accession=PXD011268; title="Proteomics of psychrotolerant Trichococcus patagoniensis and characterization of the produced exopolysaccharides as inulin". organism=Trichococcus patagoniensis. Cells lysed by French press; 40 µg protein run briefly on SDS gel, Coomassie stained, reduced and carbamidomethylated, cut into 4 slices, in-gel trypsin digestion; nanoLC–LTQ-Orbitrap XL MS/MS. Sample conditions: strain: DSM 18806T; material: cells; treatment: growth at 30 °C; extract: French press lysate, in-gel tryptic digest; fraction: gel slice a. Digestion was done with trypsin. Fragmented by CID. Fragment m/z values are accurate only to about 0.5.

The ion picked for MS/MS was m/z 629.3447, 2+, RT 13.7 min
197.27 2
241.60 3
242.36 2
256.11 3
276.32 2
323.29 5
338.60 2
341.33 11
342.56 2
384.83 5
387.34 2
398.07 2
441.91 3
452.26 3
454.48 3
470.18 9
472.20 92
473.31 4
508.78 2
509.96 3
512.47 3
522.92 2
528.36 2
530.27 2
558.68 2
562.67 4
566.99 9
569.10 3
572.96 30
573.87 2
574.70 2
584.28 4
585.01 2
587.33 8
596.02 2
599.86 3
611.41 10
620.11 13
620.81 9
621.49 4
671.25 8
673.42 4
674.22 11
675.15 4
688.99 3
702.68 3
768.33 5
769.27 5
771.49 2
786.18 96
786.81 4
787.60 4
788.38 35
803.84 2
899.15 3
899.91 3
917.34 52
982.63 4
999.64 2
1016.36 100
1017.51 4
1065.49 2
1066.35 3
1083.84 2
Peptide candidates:
1) IKVENSDPVTR, almost certain, 99%
Modifications: none; Monoisotopic mass: 1256.6725 Da; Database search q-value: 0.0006; Protein match: Ribonuclease R (rnr, A0A2T5IN73); Position in protein: 703-713; Species: Trichococcus patagoniensis; Precursor neutral mass: 1256.675 Da; Stretches of unproven order: P8-V9, T10-R11
Ion assignments: 323.29 is b3-H2O, 341.33 is b3, 452.26 is b4-H2O, 470.18 is b4, 472.20 is y4, 473.31 is y4 13C, 572.96 is y10++, 584.28 is b5, 587.33 is y5, 620.11 is precursor-H2O++, 671.25 is b6, 674.22 is y6, 675.15 is y6 13C, 768.33 is b7-H2O, 769.27 is b7-NH3, 786.18 is b7, 788.38 is y7, 917.34 is y8, 982.63 is b9, 1016.36 is y9, 1017.51 is y9 13C, 1065.49 is b10-H2O